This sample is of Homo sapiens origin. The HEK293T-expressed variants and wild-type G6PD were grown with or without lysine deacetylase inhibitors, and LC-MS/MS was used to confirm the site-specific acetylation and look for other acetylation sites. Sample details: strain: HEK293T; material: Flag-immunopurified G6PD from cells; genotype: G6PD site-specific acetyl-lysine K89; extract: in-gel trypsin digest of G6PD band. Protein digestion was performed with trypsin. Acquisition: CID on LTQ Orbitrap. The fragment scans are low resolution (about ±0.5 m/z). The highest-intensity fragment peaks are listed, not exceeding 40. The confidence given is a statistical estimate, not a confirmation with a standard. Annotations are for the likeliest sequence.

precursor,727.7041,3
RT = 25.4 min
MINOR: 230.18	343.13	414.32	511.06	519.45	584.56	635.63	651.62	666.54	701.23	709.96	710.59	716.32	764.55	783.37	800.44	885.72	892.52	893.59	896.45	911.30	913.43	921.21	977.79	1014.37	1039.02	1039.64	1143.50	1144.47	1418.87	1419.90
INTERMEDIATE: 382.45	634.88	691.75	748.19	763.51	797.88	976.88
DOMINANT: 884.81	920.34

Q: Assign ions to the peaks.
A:
| m/z | ion |
|---|---|
| 920.34 | y16²⁺ |
| 884.81 | y15²⁺ |
| 976.88 | y17²⁺ |
| 763.51 | y7 |
| 748.19 | y13²⁺ |
| 634.88 | y11²⁺ |
| 691.75 | y12²⁺ |
| 797.88 | y14²⁺ |
| 382.45 | y7²⁺ |
| 584.56 | y10²⁺ |
| 709.96 | b12²⁺ |
| 892.52 | y8 |
| 1418.87 | b12 |
| 230.18 | b2 |
| 519.45 | y5 |
| 511.06 | y9²⁺ |
| 651.62 | y17³⁺ |
| 913.43 | b8 |
| 800.44 | b7 |
| 783.37 | b7-NH3 |
| 414.32 | b4 |
| 896.45 | b8-NH3 |
| 764.55 | y7+i |
| 666.54 | y6 |
| 1419.90 | b12+i |
| 893.59 | y8+i |

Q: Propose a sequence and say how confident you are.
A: DNIAC(+71.04)VILTFKEPFGTEGR
How sure: strong, 90%

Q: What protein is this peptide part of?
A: Glucose-6-phosphate 1-dehydrogenase (G6PD, P11413), residues 228 to 246.

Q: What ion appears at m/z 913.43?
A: m/z 913.43 is b8: the first 8 residues (DNIACVIL), charge 1+.

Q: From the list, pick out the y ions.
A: y5, y6, y7, y8, y9, y10, y11, y12, y13, y14, y15, y16 and y17.